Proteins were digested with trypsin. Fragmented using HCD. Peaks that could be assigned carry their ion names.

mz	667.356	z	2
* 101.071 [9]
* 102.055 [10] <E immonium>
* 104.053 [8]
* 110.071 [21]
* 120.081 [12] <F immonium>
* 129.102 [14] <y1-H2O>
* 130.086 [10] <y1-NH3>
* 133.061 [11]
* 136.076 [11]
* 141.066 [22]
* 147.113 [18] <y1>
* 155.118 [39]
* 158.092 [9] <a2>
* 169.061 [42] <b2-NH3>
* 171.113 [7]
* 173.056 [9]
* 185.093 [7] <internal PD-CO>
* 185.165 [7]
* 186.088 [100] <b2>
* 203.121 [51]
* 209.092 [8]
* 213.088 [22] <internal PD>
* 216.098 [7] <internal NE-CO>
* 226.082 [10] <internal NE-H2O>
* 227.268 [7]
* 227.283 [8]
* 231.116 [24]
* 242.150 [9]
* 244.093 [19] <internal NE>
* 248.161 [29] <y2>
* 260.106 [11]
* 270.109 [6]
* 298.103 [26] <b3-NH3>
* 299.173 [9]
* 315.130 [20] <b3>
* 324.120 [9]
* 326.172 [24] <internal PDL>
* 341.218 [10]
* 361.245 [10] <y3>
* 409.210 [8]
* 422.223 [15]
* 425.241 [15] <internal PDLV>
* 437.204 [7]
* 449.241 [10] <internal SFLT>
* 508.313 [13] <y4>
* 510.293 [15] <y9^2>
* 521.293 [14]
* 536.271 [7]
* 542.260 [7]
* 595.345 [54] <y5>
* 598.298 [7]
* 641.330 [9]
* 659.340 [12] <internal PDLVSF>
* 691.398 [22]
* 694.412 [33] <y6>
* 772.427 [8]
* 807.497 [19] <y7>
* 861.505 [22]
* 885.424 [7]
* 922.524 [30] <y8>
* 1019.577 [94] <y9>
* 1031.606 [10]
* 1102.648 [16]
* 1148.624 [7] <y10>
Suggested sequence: ANEPDLVSFLTK
Est. probability: 99%
Chemical formula: C60H96N14O20
Monoisotopic mass: 1332.6925 Da
Share of listed intensity explained: 60%
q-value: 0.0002
Termini: one end was not made by the enzyme
Residues the ladder does not order: A1-N2